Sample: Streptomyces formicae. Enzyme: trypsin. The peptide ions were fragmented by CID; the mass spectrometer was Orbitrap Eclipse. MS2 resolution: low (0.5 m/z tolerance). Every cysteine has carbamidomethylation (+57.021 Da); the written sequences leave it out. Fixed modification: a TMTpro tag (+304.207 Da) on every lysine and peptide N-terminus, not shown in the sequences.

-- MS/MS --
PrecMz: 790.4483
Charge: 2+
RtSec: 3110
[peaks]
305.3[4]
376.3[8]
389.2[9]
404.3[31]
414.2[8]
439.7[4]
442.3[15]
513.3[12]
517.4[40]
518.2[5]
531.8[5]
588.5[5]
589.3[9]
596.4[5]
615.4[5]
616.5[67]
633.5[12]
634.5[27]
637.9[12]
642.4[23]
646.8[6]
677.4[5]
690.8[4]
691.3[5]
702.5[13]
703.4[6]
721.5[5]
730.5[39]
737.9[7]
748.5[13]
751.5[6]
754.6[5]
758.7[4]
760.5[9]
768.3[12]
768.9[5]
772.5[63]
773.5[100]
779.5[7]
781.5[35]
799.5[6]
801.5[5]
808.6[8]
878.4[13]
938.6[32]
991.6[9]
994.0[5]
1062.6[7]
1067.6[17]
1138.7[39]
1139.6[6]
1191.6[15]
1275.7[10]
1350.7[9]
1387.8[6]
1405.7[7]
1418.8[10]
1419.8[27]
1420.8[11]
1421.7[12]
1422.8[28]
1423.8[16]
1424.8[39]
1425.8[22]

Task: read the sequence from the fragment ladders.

The precursor's neutral mass is 1578.882 Da, given m/z 790.4483 and charge 2+.

y fragments, read from the C-terminus, starting with one water and one proton (19.018):
y? 389.2: +370.2 = a gap, not read here
y? 589.3: +200.1 = a gap that fits A + E, or L/I + S, or T + V (order open)
y? 702.5: +113.2 = L/I
y? 801.5: +99.0 = V
y? 938.6: +137.1 = H
y? 1067.6: +129.0 = E
y? 1138.7: +71.1 = A
Spacing between the final y ion and MH+: 441.2 = H with the terminal +304.21

b series | from N-terminus | start H+ (1.007):
b1 442.3: +441.3 = H with the terminal +304.21
b2 513.3: +71.0 = A
b3 642.4: +129.1 = E
b4 779.5: +137.1 = H
b5 878.4: +98.9 = V
b6 991.6: +113.2 = L/I
b7 1062.6: +71.0 = A
b8 1191.6: +129.0 = E
b10 1405.7: +214.1 = a gap that fits D + V, or L/I + T (order open)
Last b -> MH+ - H2O (whole peptide): 156.2 = R

Partial sequence: HAEHVLAE<gap 214.1>R. I and L are not distinguished.

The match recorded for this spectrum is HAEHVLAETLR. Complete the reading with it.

TL weighs 214.132, for the gap of 214.1.
Its calculated mass is 1578.880 Da, and the precursor gives 1578.882.

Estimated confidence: secure
Ions assigned: y_3 389.2, y_5 589.3, y_6 702.5, y_7 801.5, y_8 938.6, y_9 1067.6, y_10 1138.7, b_1 442.3, b_2 513.3, b_3 642.4, b_4 779.5, b_5 878.4, b_5++ 439.7, b_6 991.6, b_7 1062.6, b_7++ 531.8, b_8 1191.6, b_8++ 596.4, b_10 1405.7, b_10-H2O 1387.8, a_1 414.2, a_4 751.5, precursor-H2O++ 781.5, y_6 iso1 703.4, y_10 iso1 1139.6